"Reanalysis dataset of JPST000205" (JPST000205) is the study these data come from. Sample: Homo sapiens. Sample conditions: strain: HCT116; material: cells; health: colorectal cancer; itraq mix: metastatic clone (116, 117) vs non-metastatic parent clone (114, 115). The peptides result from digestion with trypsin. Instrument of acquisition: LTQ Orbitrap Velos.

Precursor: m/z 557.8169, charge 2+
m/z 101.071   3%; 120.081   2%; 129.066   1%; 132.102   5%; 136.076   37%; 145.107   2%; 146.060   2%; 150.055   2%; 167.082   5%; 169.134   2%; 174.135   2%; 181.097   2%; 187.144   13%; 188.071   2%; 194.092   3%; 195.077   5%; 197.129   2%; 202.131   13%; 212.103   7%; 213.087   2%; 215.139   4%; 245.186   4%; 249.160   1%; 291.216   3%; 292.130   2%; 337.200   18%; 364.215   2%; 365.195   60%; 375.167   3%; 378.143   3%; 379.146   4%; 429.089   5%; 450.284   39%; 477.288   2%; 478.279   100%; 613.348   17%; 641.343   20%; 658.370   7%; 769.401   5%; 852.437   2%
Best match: (itraq4)-GYLYQTLL - 99%
Theoretical neutral mass: 1113.6192 Da
Precursor error: +0.0 ppm
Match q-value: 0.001
From protein: Serine/threonine-protein kinase Kist (UHMK1, Q8TAS1)
Protein's organism: Homo sapiens
Neutral mass: 1113.619 Da
Order taken from the database: none
Identified fragments: 101.071 imm. Q; 132.102 y1; 136.076 imm. Y; 174.135 a1; 187.144 internal TL-CO; 197.129 internal TL-H2O; 202.131 b1; 215.139 internal TL; 245.186 y2; 292.130 internal YQ; 337.200 a2; 365.195 b2; 450.284 a3; 478.279 b3; 613.348 a4; 641.343 b4; 769.401 b5; 852.437 b6-H2O